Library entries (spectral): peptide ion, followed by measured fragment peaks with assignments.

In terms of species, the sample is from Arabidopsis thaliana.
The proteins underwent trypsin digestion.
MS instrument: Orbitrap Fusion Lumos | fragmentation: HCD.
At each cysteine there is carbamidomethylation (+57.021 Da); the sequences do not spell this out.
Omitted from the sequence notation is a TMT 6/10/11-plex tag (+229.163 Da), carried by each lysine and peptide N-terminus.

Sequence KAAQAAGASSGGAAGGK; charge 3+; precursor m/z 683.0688
178.308 5 | 202.083 3 = int(SGG) | 230.171 42 = cleaved tag | 280.221 4
294.218 4 = b1++ | 315.740 5 | 329.737 9 = b2++ | 351.259 8
365.256 19 = b3++ | 373.770 4 | 376.277 14 = y1+ | 415.288 23 = y2-H2O+
429.286 66 = b4++ | 433.299 23 = y2+ | 450.807 22 | 464.804 67 = b5++
486.325 13 | 490.320 82 = y3+ | 500.323 55 = b6++ | 528.333 4
528.834 100 = b7++ | 550.355 20 | 561.358 64 = y4+ | 564.352 59 = b8++
587.430 12 = b1+ | 593.871 10 | 598.863 14 = b9-H2O++ | 607.869 32 = b9++
632.395 20 = y5+ | 637.387 7 | 642.379 15 = b10-H2O++ | 651.385 9 = b10++
658.467 9 = b2+ | 670.890 9 = b11-H2O++ | 677.066 5 = parent-H2O+++ | 679.895 12 = b11++
689.416 26 = y6+ | 699.401 4 = b12-H2O++ | 699.898 5 = b12-NH3++ | 701.510 4 = a3+
708.406 32 = b12++ | 729.504 11 = b3+ | 729.928 5 | 743.925 15 = b13++
746.438 42 = y7+ | 779.445 6 = b14++ | 829.569 4 = a4+ | 833.470 34 = y8+
857.563 17 = b4+ | 920.502 34 = y9+ | 928.601 16 = b5+ | 937.031 4
945.035 4 | 945.538 14 | 946.540 26 | 991.539 8 = y10+
999.638 13 = b6+ | 1048.561 22 = y11+ | 1056.659 12 = b7+ | 1099.700 5 = a8+
1119.600 11 = y12+ | 1127.695 11 = b8+ | 1190.635 6 = y13+ | 1214.726 3 = b9+
Conf.: 0.99

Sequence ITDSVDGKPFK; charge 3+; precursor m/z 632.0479
178.312 22 | 230.171 40 = cleaved tag | 315.260 10 = a1+ | 343.255 19 = b1+
376.277 17 = y1+ | 415.289 4 = int(GK) | 444.303 5 = b2+ | 475.345 7
492.303 2 | 517.342 12 | 517.843 100 = y5++ | 519.262 3
523.346 4 = y2+ | 546.383 4 | 559.331 32 = b3+ | 575.358 8 = y6++
591.372 6 | 600.395 9 | 604.351 3 | 617.375 6
619.397 2 | 620.399 44 = y3+ | 623.876 9 | 624.888 4 = y7++
626.045 10 = parent-H2O+++ | 637.373 3 | 637.874 27 = b8++ | 646.363 5 = b4+
667.376 3 | 667.907 2 | 668.407 33 = y8++ | 717.419 3
725.925 4 = y9++ | 726.427 4 = y9++ isotope | 745.430 5 = b5+ | 759.934 3 = b10++
769.444 3 | 776.447 26 = y10++ | 832.988 16 | 860.000 9
860.461 47 = b6+ | 868.003 4 | 868.507 31 | 869.007 81
870.608 3 | 876.558 2 | 877.554 7 | 878.555 8
932.490 2 | 934.508 4 | 1034.676 4 = y5+ | 1117.614 5
1120.619 3 | 1133.582 7 | 1178.681 3 | 1179.682 3
1181.693 4 | 1274.739 4 = b8+ | 1394.755 3 | 1507.837 3
1577.886 2 | 1579.883 4 | 1581.877 5 | 1584.915 2
Conf.: 0.99

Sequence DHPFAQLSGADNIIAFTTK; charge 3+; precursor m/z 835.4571
120.081 8 = immonium F | 136.076 6 | 159.091 11 | 178.309 36
230.077 7 = int(DN) | 230.170 32 = cleaved tag | 245.077 5 | 248.181 6
345.197 16 = b1+ | 349.695 16 | 363.693 9 = b4++ | 376.276 38 = y1+
399.212 20 = b5++ | 407.724 16 | 445.168 8 | 449.243 15
454.262 8 = a2+ | 463.240 74 = b6++ | 477.323 35 = y2+ | 482.256 59 = b2+
505.319 10 | 505.785 11 | 519.782 26 = b7++ | 554.294 19 = b8-H2O++
563.298 15 = b8++ | 578.371 57 = y3+ | 579.309 5 = b3+ | 582.803 19 = b9-H2O++
591.809 12 = b9++ | 618.404 8 | 627.328 14 = b10++ | 684.841 51 = b11++
698.382 8 = a4+ | 707.428 5 = y4-H2O+ | 719.351 17 | 725.439 69 = y4+
726.376 25 = b4+ | 727.867 13 | 732.855 11 = b12-H2O++ | 741.863 60 = b12++
747.445 6 | 769.422 10 = a5+ | 775.899 7 | 781.359 11
784.409 10 | 789.897 7 = b13-NH3++ | 796.477 100 = y5+ | 797.413 29 = b5+
798.408 32 = b13++ | 862.469 6 | 909.560 64 = y6+ | 910.399 15
925.472 40 = b6+ | 959.518 6 | 1009.542 6 | 1010.565 6 = a7+
1038.555 19 = b7+ | 1107.581 8 = b8-H2O+ | 1124.493 9 | 1125.600 6
1136.686 6 = y8+ | 1181.512 13 | 1368.673 10 = b11+ | 1482.715 9 = b12+
Conf.: 0.99

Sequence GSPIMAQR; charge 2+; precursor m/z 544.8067
110.071 11 | 112.087 5 = immonium R-NH3 | 148.646 10 | 148.651 7
158.093 9 = y1-NH3+ | 175.119 53 = y1+ | 175.157 6 | 178.313 26
186.153 5 | 200.103 6 | 222.145 7 | 230.171 100 = cleaved tag
230.184 5 | 248.181 29 | 269.125 7 | 273.213 5
286.152 10 = y2-NH3+ | 287.192 8 = b1+ | 329.239 5 | 330.235 8
340.162 6 | 346.230 11 = a2+ | 350.196 7 | 358.230 11
373.249 9 | 374.225 20 = b2+ | 376.277 47 | 437.195 5
438.782 6 | 473.257 5 | 473.330 29 | 486.289 8
490.319 5 | 491.304 8 | 507.310 6 | 512.281 5
512.614 8 | 512.947 9 | 517.304 11 | 535.823 11
536.337 7 | 556.367 16 = a4+ | 584.362 56 = b4+ | 587.300 12
599.371 5 | 602.291 5 | 604.387 4 | 616.352 17
687.409 7 = a5+ | 714.401 13 | 715.401 52 = b5+ | 732.445 12
758.448 6 = a6+ | 786.439 18 = b6+ | 802.425 8 = y7+ | 859.446 7
914.502 8 = b7+ | 915.515 10 | 930.487 18 | 931.484 30
931.559 18 | 932.551 39 | 933.493 34 | 935.554 16
Conf.: 0.99